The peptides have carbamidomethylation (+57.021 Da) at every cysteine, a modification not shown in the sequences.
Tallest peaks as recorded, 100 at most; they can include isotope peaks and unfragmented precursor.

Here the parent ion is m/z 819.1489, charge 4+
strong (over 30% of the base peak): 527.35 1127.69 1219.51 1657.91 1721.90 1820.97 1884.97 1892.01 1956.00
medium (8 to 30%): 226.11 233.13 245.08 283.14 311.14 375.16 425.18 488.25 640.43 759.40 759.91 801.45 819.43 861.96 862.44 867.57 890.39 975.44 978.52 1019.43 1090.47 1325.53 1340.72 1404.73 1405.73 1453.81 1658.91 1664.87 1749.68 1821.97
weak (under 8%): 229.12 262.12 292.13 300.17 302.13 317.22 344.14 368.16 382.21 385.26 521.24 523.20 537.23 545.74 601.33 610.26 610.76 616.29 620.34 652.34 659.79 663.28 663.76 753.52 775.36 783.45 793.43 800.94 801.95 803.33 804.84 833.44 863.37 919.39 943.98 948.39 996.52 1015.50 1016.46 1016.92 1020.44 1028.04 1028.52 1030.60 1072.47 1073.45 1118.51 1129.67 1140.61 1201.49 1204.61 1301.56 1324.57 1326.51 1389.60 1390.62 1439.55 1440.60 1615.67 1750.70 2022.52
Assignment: AETGKEMDLDEVAYGFLTVANETM(+15.99)TRPIR
Match probability: 0.99
Molecular formula: C140H225N37O49S2 | Theoretical neutral mass: 3272.5693 Da | Mass error: -0.9 ppm | Intensity explained: 58% | Backbone bonds with an ion: 14 of 28 | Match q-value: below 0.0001 | Taxon: Sordaria macrospora | Stretches of unproven order: A1-T3, G4-E6, M7-L9, A20-R26, P27-R29
Peaks accounted for: 1884.97 [y16] | 1956.00 [y17] | 1892.01 [y17-CH4SO] | 1820.97 [y16-CH4SO] | 1219.51 [b11] | 1721.90 [y15] | 1657.91 [y15-CH4SO] | 1090.47 [b10] | 1404.73 [y12] | 978.52 [y17²⁺] | 1664.87 [y14] | 1340.72 [y12-CH4SO] | 1658.91 [y15-CH4SO isotope] | 1453.81 [y13-CH4SO] | 1821.97 [y16-CH4SO isotope] | 1405.73 [y12 isotope] | 975.44 [b9] | 759.40 [y13²⁺] | 1204.61 [y10] | 1389.60 [b13] | 385.26 [y3] | 1201.49 [b11-H2O] | 344.14 [internal-DLD] | 652.34 [y11²⁺] | 1140.61 [y10-CH4SO] | 1072.47 [b10-H2O] | 1028.04 [y18²⁺] | 610.26 [b11²⁺] | 1301.56 [b12-NH3] | 302.13 [b3] | 616.29 [b6] | 1073.45 [b10-NH3] | 537.23 [b10-NH3²⁺] | 659.79 [b12²⁺] | 368.16 [internal-YGF] | 545.74 [b10²⁺] | 292.13 [internal-AYG] | 620.34 [y11-CH4SO²⁺]

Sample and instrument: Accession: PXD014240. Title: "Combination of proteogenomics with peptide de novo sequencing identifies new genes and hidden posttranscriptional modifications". Species: Sordaria macrospora. The sample: strain: R19027 (wild type); genotype: wild type; genome: PRJNA391581; material: mycelium; time: 7 days; medium: BMM liquid medium; method: trypsin digestion, pH 8. Enzymatic digestion was performed using trypsin.